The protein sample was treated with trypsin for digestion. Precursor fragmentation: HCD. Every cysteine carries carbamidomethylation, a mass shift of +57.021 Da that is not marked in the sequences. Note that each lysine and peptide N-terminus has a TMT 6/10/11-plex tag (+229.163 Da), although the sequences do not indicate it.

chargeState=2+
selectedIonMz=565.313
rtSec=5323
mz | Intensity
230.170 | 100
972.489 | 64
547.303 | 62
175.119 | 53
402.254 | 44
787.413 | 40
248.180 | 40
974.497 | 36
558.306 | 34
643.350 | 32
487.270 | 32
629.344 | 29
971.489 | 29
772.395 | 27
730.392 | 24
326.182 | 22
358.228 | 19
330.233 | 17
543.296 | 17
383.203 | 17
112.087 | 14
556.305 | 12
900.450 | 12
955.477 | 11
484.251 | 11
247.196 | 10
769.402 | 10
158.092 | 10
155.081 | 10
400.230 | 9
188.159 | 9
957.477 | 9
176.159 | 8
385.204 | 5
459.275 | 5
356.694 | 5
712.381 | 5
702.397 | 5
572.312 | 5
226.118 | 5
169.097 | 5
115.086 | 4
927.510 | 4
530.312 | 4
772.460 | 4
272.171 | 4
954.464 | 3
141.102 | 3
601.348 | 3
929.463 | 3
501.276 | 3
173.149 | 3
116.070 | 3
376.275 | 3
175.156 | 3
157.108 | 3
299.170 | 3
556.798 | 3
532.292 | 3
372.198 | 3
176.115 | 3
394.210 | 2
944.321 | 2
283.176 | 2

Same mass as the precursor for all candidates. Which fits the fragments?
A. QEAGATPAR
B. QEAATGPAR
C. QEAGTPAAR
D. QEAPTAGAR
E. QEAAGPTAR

B, which is QEAATGPAR. Counting the matched b and y ions gives 8 for A, 12 for B, 7 for C, 7 for D and 9 for E.

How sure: 99%
Ions assigned:
imm. R-NH3	112.087
internal PA-CO	141.102
internal GP	155.081
y1-H2O	157.108
y1-NH3	158.092
internal PA	169.097
y1	175.119
internal GPA	226.118
intact tag	230.170
y3-NH3	326.182
a1	330.233
b1	358.228
y4-NH3	383.203
y4	400.230
a2	459.275
y5-NH3	484.251
b2	487.270
y5	501.276
a3	530.312
p-H2O 2+	556.305
p-NH3 2+	556.798
b3	558.306
y6	572.312
a4	601.348
b4	629.344
y7	643.350
a5	702.397
b5-H2O	712.381
b5	730.392
b6-H2O	769.402
y8	772.395
b6	787.413